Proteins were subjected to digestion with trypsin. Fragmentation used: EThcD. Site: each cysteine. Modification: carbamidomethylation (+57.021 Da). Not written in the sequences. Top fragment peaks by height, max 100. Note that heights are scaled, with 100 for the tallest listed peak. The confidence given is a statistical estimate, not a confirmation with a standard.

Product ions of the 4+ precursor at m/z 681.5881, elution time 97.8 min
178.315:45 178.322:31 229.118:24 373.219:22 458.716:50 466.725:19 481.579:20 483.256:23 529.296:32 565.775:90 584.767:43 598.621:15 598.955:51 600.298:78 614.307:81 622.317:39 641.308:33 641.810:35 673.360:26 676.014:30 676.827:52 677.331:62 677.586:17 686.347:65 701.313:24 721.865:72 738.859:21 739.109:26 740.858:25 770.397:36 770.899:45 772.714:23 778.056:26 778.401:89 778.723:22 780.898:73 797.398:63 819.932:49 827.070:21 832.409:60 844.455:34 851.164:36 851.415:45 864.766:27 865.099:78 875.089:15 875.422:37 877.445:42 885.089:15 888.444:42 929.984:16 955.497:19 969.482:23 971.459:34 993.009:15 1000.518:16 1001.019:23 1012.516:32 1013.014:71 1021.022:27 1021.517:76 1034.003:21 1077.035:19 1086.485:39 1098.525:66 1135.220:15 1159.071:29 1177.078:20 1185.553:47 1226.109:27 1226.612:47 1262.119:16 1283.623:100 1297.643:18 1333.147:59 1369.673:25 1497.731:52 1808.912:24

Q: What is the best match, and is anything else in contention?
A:
1) DLYYENRDVLAQLPTEEERVDR (prob. 0.99)

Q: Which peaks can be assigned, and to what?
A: 466.725 y7++ | 565.775 y9++ +PT | 622.317 y10++ +L | 686.347 y11++ +Q | 721.865 y12++ +A | 481.579 y12+++ | 778.401 y13++ +L | 778.056 y19+++ | 832.409 y20+++ +Y | 529.296 z4 | 458.716 z7++ +EEE | 614.307 z10++ +LPT | 770.397 z13++ +LAQ | 819.932 z14++ +V | 877.445 z15++ +D | 955.497 z16++ +R | 1012.516 z17++ +N | 1077.035 z18++ +E | 772.714 z19+++ +Y | 827.070 z20+++ +Y | 864.766 z21+++ +L | 229.118 b2 +DL | 584.767 b9++ | 641.308 b10++ +L | 676.827 b11++ +A | 740.858 b12++ +Q | 797.398 b13++ +L | 701.313 c5 | 971.459 c7 +NR | 1086.485 c8 +D | 1185.553 c9 +V | 1369.673 c11 +LA | 1497.731 c12 +Q | 1808.912 c15 +LPT | 969.482 c16++ +E | 1034.003 c17++ +E | 1098.525 c18++ +E | 1226.109 c20++ +RV | 1283.623 c21++ +D | 677.331 precursor-NH3++++ | 641.810 b10++ isotope | 677.586 precursor-NH3++++ isotope | 770.899 z13++ isotope | 865.099 z21+++ isotope | 1013.014 z17++ isotope | 1226.612 c20++ isotope

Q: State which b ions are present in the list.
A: b2, b9, b10, b11, b12 and b13.

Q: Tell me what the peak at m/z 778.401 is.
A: m/z 778.401 is labelled y13++, which refers to the last 13 residues (LAQLPTEEERVDR), charge 2+.

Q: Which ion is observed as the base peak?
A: Assignment for m/z 1283.623: c21++, i.e. the first 21 residues (DLYYENRDVLAQLPTEEERVD), charge 2+.